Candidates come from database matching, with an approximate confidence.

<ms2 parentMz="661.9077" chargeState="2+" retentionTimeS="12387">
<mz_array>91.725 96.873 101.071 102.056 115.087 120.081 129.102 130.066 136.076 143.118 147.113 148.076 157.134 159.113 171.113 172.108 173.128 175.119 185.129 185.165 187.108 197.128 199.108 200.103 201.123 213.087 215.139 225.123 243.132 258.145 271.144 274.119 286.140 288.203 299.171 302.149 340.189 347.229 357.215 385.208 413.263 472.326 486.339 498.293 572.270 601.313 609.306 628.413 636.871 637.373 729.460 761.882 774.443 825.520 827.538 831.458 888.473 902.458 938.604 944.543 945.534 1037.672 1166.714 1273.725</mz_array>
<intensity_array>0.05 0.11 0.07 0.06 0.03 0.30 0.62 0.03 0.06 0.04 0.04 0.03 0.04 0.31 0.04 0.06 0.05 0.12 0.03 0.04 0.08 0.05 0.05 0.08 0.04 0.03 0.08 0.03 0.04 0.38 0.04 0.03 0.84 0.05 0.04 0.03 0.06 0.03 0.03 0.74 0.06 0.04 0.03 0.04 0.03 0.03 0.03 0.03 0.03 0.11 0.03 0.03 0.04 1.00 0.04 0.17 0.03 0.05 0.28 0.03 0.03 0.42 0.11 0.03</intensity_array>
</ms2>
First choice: [Carbamidomethyl]-VEVIPLEVVLR
Reliability: likely, 80%
Next best: other (unlikely, 20%)
Neutral mass: 1321.801 Da
Labelled peaks: y7 at 825.520, b2 at 286.140, b3 at 385.208, a1 at 129.102, y9 at 1037.672, a2 at 258.145, y8 at 938.604, y1 at 175.119, y10 at 1166.714, internal-LE-CO at 215.139, y7^2 at 413.263, imm E at 102.056, internal-PLE at 340.189, y2 at 288.203, b4 at 498.293, internal-LE at 243.132, internal-LE-H2O at 225.123, y4 at 486.339, a3 at 357.215

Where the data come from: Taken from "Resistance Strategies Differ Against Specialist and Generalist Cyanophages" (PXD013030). Digestion enzyme: trypsin. Setup: Q Exactive, HCD.